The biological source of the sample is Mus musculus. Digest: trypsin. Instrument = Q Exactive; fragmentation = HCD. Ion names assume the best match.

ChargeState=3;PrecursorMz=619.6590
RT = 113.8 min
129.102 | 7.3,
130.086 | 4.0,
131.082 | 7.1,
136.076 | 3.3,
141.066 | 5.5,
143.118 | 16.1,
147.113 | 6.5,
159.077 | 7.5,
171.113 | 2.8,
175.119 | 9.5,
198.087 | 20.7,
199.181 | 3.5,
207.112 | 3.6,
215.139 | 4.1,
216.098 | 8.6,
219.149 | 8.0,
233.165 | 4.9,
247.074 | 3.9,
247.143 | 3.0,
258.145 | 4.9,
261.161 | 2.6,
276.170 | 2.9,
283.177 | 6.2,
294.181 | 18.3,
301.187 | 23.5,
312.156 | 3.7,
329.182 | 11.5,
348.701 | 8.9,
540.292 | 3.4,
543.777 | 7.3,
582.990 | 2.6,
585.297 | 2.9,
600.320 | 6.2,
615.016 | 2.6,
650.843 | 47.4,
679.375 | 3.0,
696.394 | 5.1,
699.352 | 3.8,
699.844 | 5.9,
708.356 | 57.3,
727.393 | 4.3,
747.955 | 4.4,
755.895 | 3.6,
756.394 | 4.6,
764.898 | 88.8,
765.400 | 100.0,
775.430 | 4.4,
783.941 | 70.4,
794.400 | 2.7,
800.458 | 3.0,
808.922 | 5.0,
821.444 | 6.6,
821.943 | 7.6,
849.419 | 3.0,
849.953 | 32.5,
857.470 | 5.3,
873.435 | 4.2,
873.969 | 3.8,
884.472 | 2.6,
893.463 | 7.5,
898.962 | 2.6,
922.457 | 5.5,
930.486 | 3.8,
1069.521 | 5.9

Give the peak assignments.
{"a2": 131.082, "b2-H2O": 141.066, "internal-GI-CO": 143.118, "b2": 159.077, "internal-GI": 171.113, "y1": 175.119, "b3-H2O": 198.087, "internal-TL": 215.139, "b3": 216.098, "internal-LF-CO": 233.165, "internal-SGI": 258.145, "internal-LF": 261.161, "a4": 301.187, "b4": 329.182, "y5^2": 348.701, "y4": 540.292, "y8^2": 543.777, "y9^2": 600.320, "y10^2": 650.843, "y5": 696.394, "y11-H2O^2": 699.352, "y11-NH3^2": 699.844, "y11^2": 708.356, "y12-H2O^2": 755.895, "y12-H2O^2 M+1": 756.394, "y12^2": 764.898, "y12^2 M+1": 765.400, "y6-NH3": 794.400, "y13^2": 821.444, "y13^2 M+1": 821.943, "y14^2": 849.953, "y15^2": 893.463, "y7-NH3": 922.457, "y8-NH3": 1069.521}

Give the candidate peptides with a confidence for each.
ASGIIDTLFQDRFFAR
Confidence: confident
Close rivals: none in contention

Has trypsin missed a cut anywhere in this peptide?
Yes, 1: after R12.

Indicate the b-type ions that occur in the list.
b2, b3 and b4.

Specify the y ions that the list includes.
y1, y4, y5, y8, y9, y10, y11, y12, y13, y14 and y15.